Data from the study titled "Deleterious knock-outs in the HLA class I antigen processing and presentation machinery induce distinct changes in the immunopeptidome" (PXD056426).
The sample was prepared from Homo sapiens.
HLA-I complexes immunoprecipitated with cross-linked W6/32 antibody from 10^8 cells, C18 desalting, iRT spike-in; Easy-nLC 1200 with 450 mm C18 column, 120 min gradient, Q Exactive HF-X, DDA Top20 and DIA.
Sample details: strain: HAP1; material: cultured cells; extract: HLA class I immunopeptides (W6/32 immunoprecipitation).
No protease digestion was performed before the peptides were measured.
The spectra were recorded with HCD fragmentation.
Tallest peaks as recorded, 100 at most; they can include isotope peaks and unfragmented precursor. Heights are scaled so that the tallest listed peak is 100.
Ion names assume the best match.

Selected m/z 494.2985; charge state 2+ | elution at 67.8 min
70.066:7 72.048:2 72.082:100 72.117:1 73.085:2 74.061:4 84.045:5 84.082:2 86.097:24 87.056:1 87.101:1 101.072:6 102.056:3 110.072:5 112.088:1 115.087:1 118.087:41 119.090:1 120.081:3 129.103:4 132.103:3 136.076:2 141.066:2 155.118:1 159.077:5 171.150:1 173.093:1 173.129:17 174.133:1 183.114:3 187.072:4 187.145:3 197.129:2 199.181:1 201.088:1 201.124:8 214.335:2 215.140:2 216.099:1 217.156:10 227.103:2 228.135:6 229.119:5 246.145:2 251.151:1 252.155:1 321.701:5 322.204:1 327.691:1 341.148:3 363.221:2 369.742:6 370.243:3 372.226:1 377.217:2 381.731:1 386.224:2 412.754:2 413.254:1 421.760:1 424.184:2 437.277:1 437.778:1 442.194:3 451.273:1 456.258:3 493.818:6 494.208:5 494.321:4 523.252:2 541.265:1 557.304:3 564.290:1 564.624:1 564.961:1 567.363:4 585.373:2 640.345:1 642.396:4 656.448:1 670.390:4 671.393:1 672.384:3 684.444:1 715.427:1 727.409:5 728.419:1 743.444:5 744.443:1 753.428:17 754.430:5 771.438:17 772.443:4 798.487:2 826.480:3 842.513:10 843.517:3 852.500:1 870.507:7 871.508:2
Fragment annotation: 118.09 -> y1+ +V, 217.16 -> y2+ +V, 187.07 -> b2+ +GE, 456.26 -> b4+ +IR, 557.30 -> b5+ +T, 670.39 -> b6+ +I, 771.44 -> b7+ +T, 386.22 -> b7++, 870.51 -> b8+ +V, 753.43 -> b7-H2O+, 377.22 -> b7-H2O++, 852.50 -> b8-H2O+, 159.08 -> a2+, 642.40 -> a6+, 743.44 -> a7+, 842.51 -> a8+, 173.13 -> internal-TV-CO, 183.11 -> internal-TV-H2O, 187.15 -> internal-TI-CO, 197.13 -> internal-TI-H2O, 201.12 -> internal-TV, 215.14 -> internal-TI, 72.08 -> V immonium, 74.06 -> T immonium, 84.05 -> E-H2O immonium, 86.10 -> L/I immonium, 102.06 -> E immonium, 112.09 -> R-NH3 immonium, 73.09 -> V immonium 13C, 87.10 -> L/I immonium 13C, 119.09 -> y1+ 13C, 174.13 -> internal-TV-CO 13C, 671.39 -> b6+ 13C, 744.44 -> a7+ 13C, 754.43 -> b7-H2O+ 13C, 772.44 -> b7+ 13C, 843.52 -> a8+ 13C, 871.51 -> b8+ 13C
Peptide: GEIRTITVV (0.99)
PTMs: none; Chemical formula: C43H78N12O14; Monoisotopic mass: 986.5760 Da; Error: +6.5 ppm; Matched intensity: 69%; Bonds covered: 6 of 8; From protein: Pre-mRNA-splicing factor RBM22 (RBM22, Q9NW64); Taxon: Homo sapiens; Measured neutral mass: 986.582 Da